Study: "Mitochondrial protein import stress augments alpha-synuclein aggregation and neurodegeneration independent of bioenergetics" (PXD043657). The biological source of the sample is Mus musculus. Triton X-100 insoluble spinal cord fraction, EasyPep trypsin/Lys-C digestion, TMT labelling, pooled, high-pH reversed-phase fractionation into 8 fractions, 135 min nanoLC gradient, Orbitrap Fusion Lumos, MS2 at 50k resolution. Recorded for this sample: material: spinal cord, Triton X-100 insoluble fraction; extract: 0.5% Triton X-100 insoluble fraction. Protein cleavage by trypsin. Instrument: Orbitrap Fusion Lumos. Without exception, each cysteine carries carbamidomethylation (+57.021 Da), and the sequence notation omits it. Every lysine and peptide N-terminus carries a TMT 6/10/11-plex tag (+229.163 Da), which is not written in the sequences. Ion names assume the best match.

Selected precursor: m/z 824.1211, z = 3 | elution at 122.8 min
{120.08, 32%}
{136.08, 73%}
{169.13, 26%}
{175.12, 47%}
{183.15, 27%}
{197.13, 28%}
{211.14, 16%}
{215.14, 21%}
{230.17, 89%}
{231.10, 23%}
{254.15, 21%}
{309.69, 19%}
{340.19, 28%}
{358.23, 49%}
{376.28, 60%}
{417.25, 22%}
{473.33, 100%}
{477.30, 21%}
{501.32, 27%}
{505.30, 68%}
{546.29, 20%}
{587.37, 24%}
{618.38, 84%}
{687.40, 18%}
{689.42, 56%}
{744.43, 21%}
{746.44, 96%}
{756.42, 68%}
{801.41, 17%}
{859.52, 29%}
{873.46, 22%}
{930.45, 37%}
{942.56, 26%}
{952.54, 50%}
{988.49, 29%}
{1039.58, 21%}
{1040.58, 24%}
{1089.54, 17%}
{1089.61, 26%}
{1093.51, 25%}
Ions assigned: {"y1": 175.12, "y3": 417.25, "y4": 546.29, "y6": 756.42, "y8": 952.54, "y9": 1039.58, "b1": 358.23, "b2": 505.30, "b3": 618.38, "b4": 689.42, "b5": 746.44, "b6": 859.52, "b8": 1089.61, "b7-18": 942.56, "a2": 477.30, "int PV-28": 169.13, "int PL-28": 183.15, "int PV": 197.13, "int PL": 211.14, "int LT": 215.14, "int TE": 231.10, "int PLE": 340.19, "Imm-F": 120.08, "cleaved tag": 230.17, "y9 13C": 1040.58}
Assignment: QFIAGLTELNDSPVPLELER
Reliability: 99%
Runners-up: none
Modified residues: only the fixed ones
Monoisotopic mass: 2469.3318 Da
Backbone bonds with an ion: 13 of 19
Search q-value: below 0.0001
Residues the ladder does not order: T7-E8, L9-D11, P13-V14, P15-L16, L18-E19
Looks chimeric with: GITWGEDTLM(ox)EYLENPK/3 at m/z 824.09, with y1 376.28, y2 473.33, b3 501.32, y3 587.37, b4 687.40, b5 744.43, b6 873.46, b7 988.49, b8 1089.54